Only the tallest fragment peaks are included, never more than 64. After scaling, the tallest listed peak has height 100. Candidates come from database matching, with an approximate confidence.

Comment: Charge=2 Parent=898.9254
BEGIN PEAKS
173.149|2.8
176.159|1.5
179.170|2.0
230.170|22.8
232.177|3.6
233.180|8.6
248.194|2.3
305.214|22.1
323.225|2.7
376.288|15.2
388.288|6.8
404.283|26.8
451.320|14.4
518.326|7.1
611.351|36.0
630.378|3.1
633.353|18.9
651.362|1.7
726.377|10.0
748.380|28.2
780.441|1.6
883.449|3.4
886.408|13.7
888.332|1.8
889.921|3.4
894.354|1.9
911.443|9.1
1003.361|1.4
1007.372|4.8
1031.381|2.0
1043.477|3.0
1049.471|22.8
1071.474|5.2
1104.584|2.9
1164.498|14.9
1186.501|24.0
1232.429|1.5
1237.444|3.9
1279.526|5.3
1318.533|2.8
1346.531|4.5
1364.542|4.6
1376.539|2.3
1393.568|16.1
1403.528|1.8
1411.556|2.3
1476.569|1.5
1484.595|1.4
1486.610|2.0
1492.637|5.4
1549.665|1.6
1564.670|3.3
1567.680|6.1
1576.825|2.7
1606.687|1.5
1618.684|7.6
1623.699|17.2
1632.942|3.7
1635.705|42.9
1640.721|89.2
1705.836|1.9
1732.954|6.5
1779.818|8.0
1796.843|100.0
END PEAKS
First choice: (tmtpro)-VNDDYC(cam)DC(cam)K(tmtpro) [0.99]
Modified residues: a TMTpro tag on the N-terminus, carbamidomethylation on C6, carbamidomethylation on C8 and a TMTpro tag on K9
Precursor error: -0.2 ppm
Matched intensity: 58%
Bonds covered: 8 of 8
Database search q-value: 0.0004
Protein: Glucosidase 2 subunit beta (PRKCSH, A0A9F2MX64)
Measured neutral mass: 1795.836 Da
Interpreted peaks: precursor 1796.84, y2 611.35, b4 748.38, b1 404.28, b7 1186.50, y5 1049.47, tag ion 305.21, b3 633.35, y8 1393.57, a1 376.29, y6 1164.50, y1 451.32, y4 886.41, y3 726.38, b5 911.44, b2 518.33, y7 1279.53, b6 1071.47, b8 1346.53, a5 883.45, precursor-H2O^2+ 889.92, a6 1043.48, a8 1318.53, y8-NH3 1376.54

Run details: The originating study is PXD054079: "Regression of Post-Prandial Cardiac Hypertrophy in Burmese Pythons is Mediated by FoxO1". Species: Python bivittatus. The protease here was trypsin. For these measurements the instrument was Q Exactive HF-X. The peak lists were processed by MaxQuant, which moves fragments of known charge to their 1+ m/z.